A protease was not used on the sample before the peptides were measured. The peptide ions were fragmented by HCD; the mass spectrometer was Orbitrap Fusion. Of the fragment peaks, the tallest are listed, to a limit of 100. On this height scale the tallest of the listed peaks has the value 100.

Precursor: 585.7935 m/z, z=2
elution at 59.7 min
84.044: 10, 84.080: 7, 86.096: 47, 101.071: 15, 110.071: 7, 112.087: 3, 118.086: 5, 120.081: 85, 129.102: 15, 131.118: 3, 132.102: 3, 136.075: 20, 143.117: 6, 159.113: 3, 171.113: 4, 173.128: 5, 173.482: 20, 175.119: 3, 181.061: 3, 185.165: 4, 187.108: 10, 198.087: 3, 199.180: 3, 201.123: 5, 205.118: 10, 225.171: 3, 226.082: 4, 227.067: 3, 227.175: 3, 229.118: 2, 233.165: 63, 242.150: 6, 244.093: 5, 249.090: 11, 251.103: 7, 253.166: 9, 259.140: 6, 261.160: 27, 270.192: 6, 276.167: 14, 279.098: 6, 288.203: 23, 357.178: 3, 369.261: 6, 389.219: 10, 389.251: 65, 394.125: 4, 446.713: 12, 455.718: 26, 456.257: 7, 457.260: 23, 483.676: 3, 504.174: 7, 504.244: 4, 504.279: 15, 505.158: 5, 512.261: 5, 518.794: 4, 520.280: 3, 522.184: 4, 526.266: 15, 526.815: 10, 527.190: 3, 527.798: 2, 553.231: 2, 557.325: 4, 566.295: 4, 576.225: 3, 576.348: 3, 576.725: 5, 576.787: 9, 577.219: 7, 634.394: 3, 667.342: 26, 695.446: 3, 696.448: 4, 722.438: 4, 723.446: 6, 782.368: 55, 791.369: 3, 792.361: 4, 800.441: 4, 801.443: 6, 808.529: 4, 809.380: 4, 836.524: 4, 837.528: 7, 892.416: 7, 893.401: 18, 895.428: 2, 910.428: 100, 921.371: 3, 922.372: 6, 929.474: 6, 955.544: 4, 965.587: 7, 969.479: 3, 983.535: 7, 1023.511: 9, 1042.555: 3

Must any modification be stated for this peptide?
Modifications to report: none.

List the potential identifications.
FLQDYDIRT
Confidence: 0.99
Also possible: n/a

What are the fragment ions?
ion	m/z
Imm-Q-NH3	84.04
Imm-L/I	86.10
Imm-Q	101.07
Imm-R-NH3	112.09
Imm-F	120.08
Imm-Y	136.08
int DI-CO	201.12
int DI	229.12
a2	233.17
int LQ	242.15
int QD	244.09
int DY-CO	251.10
y2-NH3	259.14
b2	261.16
int IR	270.19
y2	276.17
int DY	279.10
int LQD	357.18
b3	389.22
y3	389.25
int DYD	394.13
y7-H2O++	446.71
y7++	455.72
b4	504.24
y4	504.28
y8++	512.26
int QDYD	522.18
b8++	526.27
precursor-H2O++	576.79
y5	667.34
y6	782.37
y7-H2O	892.42
y7-NH3	893.40
b7	895.43
y7	910.43
y8	1023.51